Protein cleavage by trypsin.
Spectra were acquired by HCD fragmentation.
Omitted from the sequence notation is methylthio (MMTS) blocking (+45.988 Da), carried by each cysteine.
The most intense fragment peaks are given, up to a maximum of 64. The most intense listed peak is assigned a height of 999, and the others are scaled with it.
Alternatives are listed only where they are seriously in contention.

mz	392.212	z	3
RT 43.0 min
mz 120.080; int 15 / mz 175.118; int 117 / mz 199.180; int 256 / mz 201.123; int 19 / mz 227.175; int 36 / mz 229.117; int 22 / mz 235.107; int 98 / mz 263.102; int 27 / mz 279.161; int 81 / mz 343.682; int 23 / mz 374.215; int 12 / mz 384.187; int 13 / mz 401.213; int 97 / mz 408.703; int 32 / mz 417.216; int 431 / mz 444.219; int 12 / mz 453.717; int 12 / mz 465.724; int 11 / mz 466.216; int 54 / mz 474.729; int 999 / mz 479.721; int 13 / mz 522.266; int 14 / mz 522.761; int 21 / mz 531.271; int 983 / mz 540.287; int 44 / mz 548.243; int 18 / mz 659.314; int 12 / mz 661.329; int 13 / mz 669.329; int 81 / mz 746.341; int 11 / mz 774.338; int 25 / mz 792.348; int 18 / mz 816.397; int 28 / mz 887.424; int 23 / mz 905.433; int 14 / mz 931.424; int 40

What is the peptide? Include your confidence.
LLDFERPER (confidence 99%)

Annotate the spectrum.
120.080,imm. F
175.118,y1
199.180,a2
201.123,internal LD-CO
227.175,b2
229.117,internal LD
235.107,internal DF-CO
263.102,internal DF
279.161,y4++
343.682,y5++
384.187,y3-NH3
401.213,y3
408.703,y6-NH3++
417.216,y6++
465.724,y7-H2O++
466.216,y7-NH3++
474.729,y7++
522.266,y8-H2O++
522.761,y8-NH3++
531.271,y8++
540.287,y4-NH3
548.243,internal DFER
669.329,y5-NH3
816.397,y6-NH3
931.424,y7-NH3

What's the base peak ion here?
It is y7++ at m/z 474.729: the last 7 residues (DFERPER), charge 2+.

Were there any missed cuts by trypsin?
None were missed.

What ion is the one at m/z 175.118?
The ion y1 accounts for m/z 175.118: the last residue (R), charge 1+.